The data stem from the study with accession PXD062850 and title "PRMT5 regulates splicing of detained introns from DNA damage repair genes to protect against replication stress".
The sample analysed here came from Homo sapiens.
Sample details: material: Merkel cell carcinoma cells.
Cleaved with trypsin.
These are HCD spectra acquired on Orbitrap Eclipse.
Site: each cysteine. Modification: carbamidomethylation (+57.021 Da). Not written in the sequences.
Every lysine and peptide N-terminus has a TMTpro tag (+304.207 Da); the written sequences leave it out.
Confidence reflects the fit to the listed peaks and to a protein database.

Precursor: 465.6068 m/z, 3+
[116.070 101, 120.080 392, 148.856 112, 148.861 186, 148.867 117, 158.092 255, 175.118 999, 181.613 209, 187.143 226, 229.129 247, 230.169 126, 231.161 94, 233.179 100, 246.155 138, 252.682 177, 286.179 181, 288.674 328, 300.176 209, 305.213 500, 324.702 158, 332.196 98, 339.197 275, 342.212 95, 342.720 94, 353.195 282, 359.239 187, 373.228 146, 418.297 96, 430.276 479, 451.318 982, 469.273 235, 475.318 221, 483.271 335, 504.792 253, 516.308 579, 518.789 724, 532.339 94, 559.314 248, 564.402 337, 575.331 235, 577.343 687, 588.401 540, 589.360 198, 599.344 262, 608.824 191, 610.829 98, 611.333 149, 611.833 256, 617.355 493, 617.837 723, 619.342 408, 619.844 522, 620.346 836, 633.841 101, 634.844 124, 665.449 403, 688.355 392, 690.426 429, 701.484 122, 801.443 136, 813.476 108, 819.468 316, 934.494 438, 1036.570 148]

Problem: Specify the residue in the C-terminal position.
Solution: R = arginine.

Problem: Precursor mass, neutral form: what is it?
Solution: M = (m/z − 1.00728) × 3 = 1393.799 Da.

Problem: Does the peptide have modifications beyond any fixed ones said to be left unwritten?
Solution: The answer is no.

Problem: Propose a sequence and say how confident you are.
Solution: RDELFALAR
Match confidence: 0.99

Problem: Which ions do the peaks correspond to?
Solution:
120.08	imm. F
158.09	y1-NH3
175.12	y1
229.13	y2-NH3
231.16	b1++
246.16	y2
288.67	b2++
305.21	tag ion
332.20	internal LFA
342.21	y3-NH3
353.20	b3++
359.24	y3
430.28	y4
483.27	b5++
518.79	b6++
559.31	b2-NH3
575.33	b7++
577.34	y5
688.36	b3-NH3
690.43	y6
801.44	b4-NH3
819.47	y7
934.49	y8
1036.57	b6

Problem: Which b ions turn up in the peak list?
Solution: b1, b2, b3, b5, b6 and b7.

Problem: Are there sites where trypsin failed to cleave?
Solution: No cut occurred after R1, so the count is 1.